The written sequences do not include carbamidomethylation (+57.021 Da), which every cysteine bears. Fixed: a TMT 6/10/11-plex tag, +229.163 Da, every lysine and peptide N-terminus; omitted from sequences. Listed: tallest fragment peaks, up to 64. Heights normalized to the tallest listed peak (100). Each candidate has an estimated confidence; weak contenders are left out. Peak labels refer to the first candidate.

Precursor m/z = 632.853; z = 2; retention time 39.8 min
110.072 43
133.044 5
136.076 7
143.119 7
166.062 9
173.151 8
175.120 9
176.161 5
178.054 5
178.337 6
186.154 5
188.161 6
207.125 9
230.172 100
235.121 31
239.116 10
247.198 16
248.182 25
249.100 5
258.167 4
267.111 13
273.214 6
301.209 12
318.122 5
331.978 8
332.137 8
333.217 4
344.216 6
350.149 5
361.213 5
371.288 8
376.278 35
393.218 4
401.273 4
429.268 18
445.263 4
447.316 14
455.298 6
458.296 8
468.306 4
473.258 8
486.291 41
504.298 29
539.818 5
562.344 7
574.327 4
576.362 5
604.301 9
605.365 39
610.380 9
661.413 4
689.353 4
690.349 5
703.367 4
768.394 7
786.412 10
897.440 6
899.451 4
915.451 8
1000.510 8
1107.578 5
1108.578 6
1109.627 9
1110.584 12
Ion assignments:
* 376.278 = y1
* 562.344 = y3
* 661.413 = y4
* 344.216 = b1
* 473.258 = b2
* 604.301 = b3
* 703.367 = b4
* 445.263 = a2
* 230.172 = cleaved tag
Best match: NEMVGEK
Estimated confidence: fairly confident
Modifications: only the fixed ones | Molecular formula: C48[13C]8H95N11[15N]2O17S | Theoretical neutral mass: 1263.6899 Da | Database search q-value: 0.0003 | Observed mass: 1263.691 Da | Order taken from the database: G5-E6

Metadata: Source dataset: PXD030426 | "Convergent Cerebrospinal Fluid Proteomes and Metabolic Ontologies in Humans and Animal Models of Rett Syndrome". The study's record names Homo sapiens and Rattus norvegicus. Proteolytic enzyme: trypsin. Fragmentation: HCD; instrument: Orbitrap Fusion Lumos.